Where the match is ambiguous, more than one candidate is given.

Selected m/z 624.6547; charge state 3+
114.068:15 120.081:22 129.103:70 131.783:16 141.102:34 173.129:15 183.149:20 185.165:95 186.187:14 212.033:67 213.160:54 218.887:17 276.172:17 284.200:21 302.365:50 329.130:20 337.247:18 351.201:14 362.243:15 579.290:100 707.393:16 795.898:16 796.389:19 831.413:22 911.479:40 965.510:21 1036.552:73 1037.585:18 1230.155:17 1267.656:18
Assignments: 579.290 is y5, 707.393 is y6 +K, 911.479 is y8 +GF, 795.898 is y14(2+), 831.413 is y15(2+) +A, 183.149 is a2, 329.130 is internal PAC[Carbamidomethyl], 120.081 is F immonium
Proposed peptides:
* LPAC[Carbamidomethyl]YGSVLGFKPSYGR - probable
PTMs: carbamidomethylation on C4
Error: +1.2 ppm
Bonds covered: 5 of 16
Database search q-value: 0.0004
Protein: Glutamyl-tRNA(Gln) amidotransferase subunit A, mitochondrial (HER2, Q03557)
Location: 157-173
Neutral mass: 1870.942 Da
Order not fixed by the main ion series: L1-P2, C4-L9, G10-F11, P13-R17

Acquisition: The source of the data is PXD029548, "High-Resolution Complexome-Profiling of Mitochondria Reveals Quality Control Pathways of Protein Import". The sample analysed here came from Saccharomyces cerevisiae. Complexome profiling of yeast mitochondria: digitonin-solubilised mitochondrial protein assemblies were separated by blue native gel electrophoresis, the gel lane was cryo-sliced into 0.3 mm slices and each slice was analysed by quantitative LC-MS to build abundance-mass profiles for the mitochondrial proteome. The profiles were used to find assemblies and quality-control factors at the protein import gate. Recorded for this sample: material: isolated mitochondria; extract: digitonin-solubilised protein complexes, blue native gel slice; fraction: gel slice 113. Enzyme used for proteolysis: trypsin. Acquisition was done on Orbitrap Exploris 480.